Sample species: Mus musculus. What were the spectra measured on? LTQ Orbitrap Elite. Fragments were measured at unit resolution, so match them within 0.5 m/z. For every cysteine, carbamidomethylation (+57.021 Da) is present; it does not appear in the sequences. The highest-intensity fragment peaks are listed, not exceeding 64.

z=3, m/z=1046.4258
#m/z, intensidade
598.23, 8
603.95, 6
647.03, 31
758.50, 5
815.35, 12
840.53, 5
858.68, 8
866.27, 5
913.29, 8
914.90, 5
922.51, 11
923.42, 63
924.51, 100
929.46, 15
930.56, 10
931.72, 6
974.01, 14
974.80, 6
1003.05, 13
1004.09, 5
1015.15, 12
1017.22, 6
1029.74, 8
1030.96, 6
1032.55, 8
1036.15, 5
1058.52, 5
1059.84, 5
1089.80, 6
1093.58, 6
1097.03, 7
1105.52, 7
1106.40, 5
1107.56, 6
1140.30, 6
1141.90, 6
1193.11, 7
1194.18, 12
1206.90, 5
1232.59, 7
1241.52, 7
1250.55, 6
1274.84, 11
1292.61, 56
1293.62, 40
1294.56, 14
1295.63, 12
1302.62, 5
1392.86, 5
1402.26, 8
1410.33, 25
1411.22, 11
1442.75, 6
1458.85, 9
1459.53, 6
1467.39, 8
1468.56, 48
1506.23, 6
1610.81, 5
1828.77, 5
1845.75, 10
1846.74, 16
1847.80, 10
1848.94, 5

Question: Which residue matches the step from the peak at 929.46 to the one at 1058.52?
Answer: It works out to 129.06, which fits glutamate (E) (residue mass 129.04).

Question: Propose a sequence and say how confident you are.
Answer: MSCTCLGNGKGEFKCDPHEATCYDDGK
Estimated probability: 99%

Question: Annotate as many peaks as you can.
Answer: 598.23 [y10 2+], 647.03 [y11 2+], 923.42 [b16 2+], 924.51 [b8], 929.46 [y8], 930.56 [y8 M+1], 974.01 [y25 3+], 1003.05 [y26 3+], 1015.15 [y17 2+], 1058.52 [y9], 1107.56 [y19 2+], 1193.11 [y21 2+], 1292.61 [y11], 1293.62 [y11 M+1], 1410.33 [b24 2+], 1442.75 [b13], 1458.85 [b25-H2O 2+], 1828.77 [b16-NH3], 1845.75 [b16]

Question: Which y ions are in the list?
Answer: y8, y9, y10, y11, y17, y19, y21, y25 and y26.

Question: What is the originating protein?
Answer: Fibronectin (Fn1, P11276), residues 2364 to 2390.

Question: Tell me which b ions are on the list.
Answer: b8, b13, b16 and b24.